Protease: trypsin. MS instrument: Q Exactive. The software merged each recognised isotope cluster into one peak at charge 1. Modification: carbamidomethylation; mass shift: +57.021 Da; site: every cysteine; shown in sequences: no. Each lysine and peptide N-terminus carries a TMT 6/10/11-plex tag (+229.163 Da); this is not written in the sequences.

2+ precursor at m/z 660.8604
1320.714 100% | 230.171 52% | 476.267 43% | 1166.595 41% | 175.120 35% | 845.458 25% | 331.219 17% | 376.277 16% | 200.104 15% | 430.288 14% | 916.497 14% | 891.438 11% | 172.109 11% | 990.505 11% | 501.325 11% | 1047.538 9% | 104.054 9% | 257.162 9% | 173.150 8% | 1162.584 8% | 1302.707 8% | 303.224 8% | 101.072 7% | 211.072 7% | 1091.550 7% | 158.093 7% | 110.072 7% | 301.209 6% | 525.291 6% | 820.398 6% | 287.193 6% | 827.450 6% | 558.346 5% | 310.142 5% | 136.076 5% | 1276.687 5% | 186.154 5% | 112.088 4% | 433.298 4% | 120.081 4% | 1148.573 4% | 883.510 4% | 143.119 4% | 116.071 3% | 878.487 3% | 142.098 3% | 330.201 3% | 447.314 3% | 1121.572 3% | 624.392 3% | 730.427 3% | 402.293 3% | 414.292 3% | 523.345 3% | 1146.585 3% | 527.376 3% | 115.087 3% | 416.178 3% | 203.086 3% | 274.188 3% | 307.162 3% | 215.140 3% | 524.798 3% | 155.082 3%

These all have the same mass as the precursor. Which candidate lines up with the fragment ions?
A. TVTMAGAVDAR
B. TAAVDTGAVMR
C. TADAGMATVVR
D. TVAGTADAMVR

Pick D, TVAGTADAMVR. A count of matched b and y ions gives 6 for A, 7 for B, 6 for C and 14 for D.

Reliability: confident
Fragment annotation: imm(M) = 104.05; imm(R-NH3) = 112.09; y1-NH3 = 158.09; y1 = 175.12; tag ion = 230.17; y2-NH3 = 257.16; y2 = 274.19; a1 = 303.22; b1 = 331.22; a2 = 402.29; b2 = 430.29; y4 = 476.27; b3 = 501.33; b4 = 558.35; b6 = 730.43; y8 = 820.40; b7-H2O = 827.45; b7 = 845.46; y9 = 891.44; b8 = 916.50; y10 = 990.51; b9 = 1047.54; p = 1320.71